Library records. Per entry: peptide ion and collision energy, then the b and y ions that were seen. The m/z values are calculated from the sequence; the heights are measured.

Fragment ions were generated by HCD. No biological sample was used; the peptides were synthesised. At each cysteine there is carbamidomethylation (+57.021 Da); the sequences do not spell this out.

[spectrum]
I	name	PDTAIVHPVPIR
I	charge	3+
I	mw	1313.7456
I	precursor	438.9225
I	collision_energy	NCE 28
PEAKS
175.119: 5% y1
193.132: 1% y3²⁺
213.087: 18% b2
288.203: 1% y2
291.192: 20% y5²⁺
314.135: 7% b3
359.722: 19% y6²⁺
367.695: 23% b7²⁺
385.172: 7% b4
385.256: 33% y3
409.256: 5% y7²⁺
416.222: 1% b8²⁺
484.324: 4% y4
498.256: 17% b5
501.316: 13% y9²⁺
514.282: 1% b10²⁺
551.840: 41% y10²⁺
581.377: 100% y5
597.324: 15% b6
609.354: 63% y11²⁺
718.436: 18% y6
734.383: 5% b7
817.504: 8% y7
930.588: 1% y8

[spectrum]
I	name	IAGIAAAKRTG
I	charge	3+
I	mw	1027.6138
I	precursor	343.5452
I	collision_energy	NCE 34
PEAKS
177.087: 1% y2
185.128: 9% b2
231.145: 1% y4²⁺
242.150: 28% b3
266.664: 9% y5²⁺
302.182: 21% y6²⁺
333.188: 8% y3
337.701: 32% y7²⁺
394.243: 5% y8²⁺
422.754: 8% y9²⁺
458.272: 5% y10²⁺
461.283: 19% y4
532.320: 46% y5
603.357: 66% y6
674.394: 100% y7
787.478: 4% y8
844.500: 2% y9

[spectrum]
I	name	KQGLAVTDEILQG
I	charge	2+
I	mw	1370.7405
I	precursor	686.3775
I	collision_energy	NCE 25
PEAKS
204.098: 68% y2
257.161: 2% b2
314.182: 1% b3
317.182: 32% y3
427.266: 8% b4
430.266: 2% y4
471.748: 24% b9²⁺
498.303: 12% b5
528.290: 28% b10²⁺
559.309: 1% y5
584.832: 17% b11²⁺
597.372: 30% b6
648.862: 14% b12²⁺
698.420: 7% b7
775.383: 4% y7
813.446: 6% b8
874.452: 2% y8
942.489: 40% b9
1055.573: 100% b10
1168.657: 76% b11

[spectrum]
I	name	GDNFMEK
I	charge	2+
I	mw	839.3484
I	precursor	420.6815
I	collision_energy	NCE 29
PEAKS
147.113: 100% y1
173.056: 32% b2
276.155: 41% y2
287.099: 8% b3
407.196: 43% y3
554.264: 41% y4
668.307: 48% y5

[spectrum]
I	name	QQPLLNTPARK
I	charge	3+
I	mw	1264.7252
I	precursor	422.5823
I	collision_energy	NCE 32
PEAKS
147.113: 3% y1
236.156: 23% y4²⁺
257.124: 15% b2
286.679: 4% y5²⁺
303.214: 3% y2
343.701: 3% y6²⁺
354.177: 3% b3
374.251: 11% y3
400.243: 11% y7²⁺
456.785: 7% y8²⁺
467.261: 8% b4
471.304: 100% y4
505.311: 26% y9²⁺
572.352: 22% y5
580.345: 4% b5
686.394: 33% y6
694.388: 2% b6
799.478: 29% y7
912.562: 8% y8

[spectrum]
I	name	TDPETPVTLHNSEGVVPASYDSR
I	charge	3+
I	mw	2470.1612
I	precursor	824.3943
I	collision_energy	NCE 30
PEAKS
175.119: 1% y1
217.082: 2% b2
262.151: 31% y2
314.135: 2% b3
314.140: 2% y5²⁺
377.178: 2% y3
398.185: 21% y7²⁺
443.177: 1% b4
447.719: 4% y8²⁺
540.241: 2% y4
544.225: 5% b5
627.273: 8% y5
698.310: 9% y6
739.842: 1% b14²⁺
740.346: 2% b7
759.353: 7% y14²⁺
789.376: 2% b15²⁺
795.363: 100% y7
815.895: 3% y15²⁺
866.418: 5% y16²⁺
894.432: 15% y8
915.953: 1% y17²⁺
964.479: 40% y18²⁺
993.500: 3% y9
1050.521: 10% y10
1179.564: 4% y11
1266.596: 6% y12
1380.639: 8% y13
1517.698: 7% y14
1630.782: 2% y15
1676.813: 2% b16
1731.830: 1% y16